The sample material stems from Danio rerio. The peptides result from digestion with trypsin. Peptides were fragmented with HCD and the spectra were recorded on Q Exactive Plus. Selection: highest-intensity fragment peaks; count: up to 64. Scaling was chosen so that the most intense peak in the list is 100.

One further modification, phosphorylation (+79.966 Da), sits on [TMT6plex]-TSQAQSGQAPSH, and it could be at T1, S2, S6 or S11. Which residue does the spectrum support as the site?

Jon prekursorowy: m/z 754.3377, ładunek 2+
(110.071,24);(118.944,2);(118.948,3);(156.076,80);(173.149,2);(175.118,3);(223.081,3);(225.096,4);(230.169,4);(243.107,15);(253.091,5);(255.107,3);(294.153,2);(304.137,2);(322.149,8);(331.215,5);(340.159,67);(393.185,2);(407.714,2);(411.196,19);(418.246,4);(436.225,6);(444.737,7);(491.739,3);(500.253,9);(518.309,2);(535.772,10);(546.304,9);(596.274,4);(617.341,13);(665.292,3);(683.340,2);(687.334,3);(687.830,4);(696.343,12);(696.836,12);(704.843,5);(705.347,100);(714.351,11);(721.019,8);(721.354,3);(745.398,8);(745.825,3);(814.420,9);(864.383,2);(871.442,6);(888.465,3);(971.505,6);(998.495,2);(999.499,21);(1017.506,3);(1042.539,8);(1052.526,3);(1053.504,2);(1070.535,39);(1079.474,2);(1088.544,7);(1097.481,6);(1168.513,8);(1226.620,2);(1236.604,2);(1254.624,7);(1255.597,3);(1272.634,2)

Modification at S6 explains b3 at 546.304, b4 at 617.341 and b5 at 745.398; modification at S2 does not. Evidence: b3 at 546.304, b4 at 617.341 and b5 at 745.398. Fits S6. Does not fit T1. ion(s): y2 at 243.107, y3 at 340.159 and y4 at 411.196 | fits: S6 | does not fit: S11. [TMT6plex]-TSQAQS[Phospho]GQAPSH, with S6 as the site.

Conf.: 99%
Identified fragments:
mz,ion
705.35,precursor-H3PO4++
156.08,y1
340.16,y3
1070.54,b9-H3PO4
110.07,imm H
999.50,b8-H3PO4
411.20,y4
243.11,y2
617.34,b4
546.30,b3
814.42,b6-H3PO4
322.15,y3-H2O
1168.51,b9
745.40,b5
1254.62,b11-H3PO4
1097.48,b8
871.44,b7-H3PO4
331.22,b1
225.10,y2-H2O
230.17,tag ion
418.25,b2
596.27,y6
665.29,y7-H3PO4
745.83,precursor-NH3++
518.31,a3
864.38,y9-H3PO4
1079.47,b8-H2O
393.19,y4-H2O